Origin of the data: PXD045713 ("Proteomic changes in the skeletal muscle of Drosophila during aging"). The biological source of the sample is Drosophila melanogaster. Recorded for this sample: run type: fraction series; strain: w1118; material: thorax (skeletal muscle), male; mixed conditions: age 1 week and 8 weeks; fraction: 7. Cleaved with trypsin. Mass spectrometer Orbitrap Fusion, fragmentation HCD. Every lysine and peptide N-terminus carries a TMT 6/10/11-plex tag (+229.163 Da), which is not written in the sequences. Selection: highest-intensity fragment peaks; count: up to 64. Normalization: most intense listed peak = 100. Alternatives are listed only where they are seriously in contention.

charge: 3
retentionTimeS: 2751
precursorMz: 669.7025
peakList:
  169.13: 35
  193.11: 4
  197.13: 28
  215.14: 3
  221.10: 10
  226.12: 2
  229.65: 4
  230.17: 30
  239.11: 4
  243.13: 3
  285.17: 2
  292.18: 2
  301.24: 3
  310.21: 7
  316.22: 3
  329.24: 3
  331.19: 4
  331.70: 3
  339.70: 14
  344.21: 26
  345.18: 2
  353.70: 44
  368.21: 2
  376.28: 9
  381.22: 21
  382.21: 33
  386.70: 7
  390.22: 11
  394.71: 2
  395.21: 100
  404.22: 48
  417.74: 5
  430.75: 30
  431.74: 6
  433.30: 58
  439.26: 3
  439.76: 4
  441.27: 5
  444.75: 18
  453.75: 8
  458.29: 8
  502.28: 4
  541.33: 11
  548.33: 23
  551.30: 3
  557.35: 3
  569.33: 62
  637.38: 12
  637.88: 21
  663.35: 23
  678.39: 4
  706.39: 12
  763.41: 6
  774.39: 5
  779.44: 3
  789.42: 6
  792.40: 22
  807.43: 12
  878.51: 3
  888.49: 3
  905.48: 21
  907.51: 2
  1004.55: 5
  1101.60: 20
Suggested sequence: NPQHTVPVLEDDGK - firm, 99%
Modified residues: only the fixed ones | Intensity explained: 76% | Backbone bonds with an ion: 13 of 13 | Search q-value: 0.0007
Interpreted peaks: internal VP-CO = 169.13; internal VP = 197.13; internal LE-CO = 215.14; internal HT-H2O = 221.10; internal PQ = 226.12; intact tag = 230.17; internal HT = 239.11; internal LE = 243.13; internal PVL = 310.21; a1 = 316.22; b1 = 344.21; b4-NH3^2 = 345.18; b4^2 = 353.70; y1 = 376.28; b5-H2O^2 = 395.21; b5^2 = 404.22; y2 = 433.30; internal PVLE = 439.26; b2 = 441.27; b6-H2O^2 = 444.75; b6^2 = 453.75; b7^2 = 502.28; a3 = 541.33; y3 = 548.33; y8^2 = 551.30; b3 = 569.33; y4 = 663.35; a4 = 678.39; b4 = 706.39; y5-H2O = 774.39; a5 = 779.44; b5-H2O = 789.42; y5 = 792.40; b5 = 807.43; b6-H2O = 888.49; y6 = 905.48; y7 = 1004.55; y8 = 1101.60